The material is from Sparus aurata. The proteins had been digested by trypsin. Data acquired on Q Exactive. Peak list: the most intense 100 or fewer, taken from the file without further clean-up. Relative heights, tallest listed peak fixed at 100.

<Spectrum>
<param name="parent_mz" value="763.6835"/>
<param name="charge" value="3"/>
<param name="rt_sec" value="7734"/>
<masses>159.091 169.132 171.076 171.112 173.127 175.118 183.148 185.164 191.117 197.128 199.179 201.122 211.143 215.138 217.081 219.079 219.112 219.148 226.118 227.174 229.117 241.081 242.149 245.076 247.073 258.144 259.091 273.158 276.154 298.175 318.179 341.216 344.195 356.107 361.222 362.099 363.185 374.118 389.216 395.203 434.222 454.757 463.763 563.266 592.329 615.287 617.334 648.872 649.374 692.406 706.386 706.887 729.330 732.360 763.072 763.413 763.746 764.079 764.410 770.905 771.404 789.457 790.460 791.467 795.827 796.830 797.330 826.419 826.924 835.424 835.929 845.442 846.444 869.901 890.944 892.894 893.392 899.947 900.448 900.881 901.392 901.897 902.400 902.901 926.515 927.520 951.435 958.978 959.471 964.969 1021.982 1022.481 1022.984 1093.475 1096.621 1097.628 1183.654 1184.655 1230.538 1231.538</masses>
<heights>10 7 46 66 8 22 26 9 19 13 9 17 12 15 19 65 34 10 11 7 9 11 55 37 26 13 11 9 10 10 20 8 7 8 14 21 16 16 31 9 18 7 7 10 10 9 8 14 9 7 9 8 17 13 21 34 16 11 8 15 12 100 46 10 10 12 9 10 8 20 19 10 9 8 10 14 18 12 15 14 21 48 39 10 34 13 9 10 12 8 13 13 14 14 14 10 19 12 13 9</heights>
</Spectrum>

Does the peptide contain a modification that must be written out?
No modifications to list.

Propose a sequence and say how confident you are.
DMDEEEEDLSGLHPGALLYR
Match probability: 0.99

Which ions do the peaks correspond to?
y7+ (789.457); a2+ (219.079); int GAL (242.149); y7+ iso1 (790.460); y8+ (926.515); b2+ (247.073); y1+ (175.118); b3+ (362.099); y15++ (835.424); y15++ iso1 (835.929); y11+ (1183.654); int DEE (374.118); y14++ (770.905); y16++ iso1 (900.448); y12++ (648.872); y18++ iso2 (1022.984); y10+ (1096.621); y8+ iso1 (927.520); y18++ (1021.982); y18++ iso1 (1022.481); int LSG (258.144); y14++ iso1 (771.404); y16++ (899.947); y11+ iso1 (1184.655); int PGA (226.118); y11++ (592.329); y15-H2O++ (826.419); y7+ iso2 (791.467); y10+ iso1 (1097.628); y16-H2O++ (890.944); y13++ (706.386); int SGLH (395.203); y12++ iso1 (649.374); y15-H2O++ iso1 (826.924); y13++ iso1 (706.887); int DEE-H2O (356.107); y8++ (463.763); y6+ (692.406)

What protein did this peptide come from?
Arf-GAP with coiled-coil, ANK repeat and PH domain-containing protein (ACAP1, A0A671W8P3), residues 583 to 602.